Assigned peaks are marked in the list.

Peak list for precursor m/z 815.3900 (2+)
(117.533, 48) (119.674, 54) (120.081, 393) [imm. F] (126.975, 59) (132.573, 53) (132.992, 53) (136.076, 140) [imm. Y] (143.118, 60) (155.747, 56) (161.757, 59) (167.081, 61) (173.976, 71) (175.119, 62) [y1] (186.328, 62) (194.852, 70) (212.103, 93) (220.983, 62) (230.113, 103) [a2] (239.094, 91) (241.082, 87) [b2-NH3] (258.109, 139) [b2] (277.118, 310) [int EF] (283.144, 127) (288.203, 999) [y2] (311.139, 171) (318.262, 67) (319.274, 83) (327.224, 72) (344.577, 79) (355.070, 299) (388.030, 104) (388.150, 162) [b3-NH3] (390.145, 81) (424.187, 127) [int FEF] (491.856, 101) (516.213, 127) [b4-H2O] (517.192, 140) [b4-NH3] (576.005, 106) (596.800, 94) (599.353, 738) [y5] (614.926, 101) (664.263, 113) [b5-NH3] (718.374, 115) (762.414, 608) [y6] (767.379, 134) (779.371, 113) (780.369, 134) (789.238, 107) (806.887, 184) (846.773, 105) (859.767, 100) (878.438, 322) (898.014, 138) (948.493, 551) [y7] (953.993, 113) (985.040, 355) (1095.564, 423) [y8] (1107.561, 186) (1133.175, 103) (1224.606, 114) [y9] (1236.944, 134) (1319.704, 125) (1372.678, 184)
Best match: QEFEFWYPVDLR via the M+1 peak
Probability: 0.85
Other candidates: Q(deam)EFEFWYPVDLR [0.05]
Molecular formula: C79H105N17O21; Calculated mass: 1627.7671 Da; Intensity explained: 51%; Organism: Homo sapiens; Observed mass: 1628.765 Da (M+1 peak); Stretches of unproven order: Q1-E2, P8-D10

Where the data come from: This one is from Homo sapiens. The protein sample was treated with trypsin for digestion. Precursor fragmentation: HCD.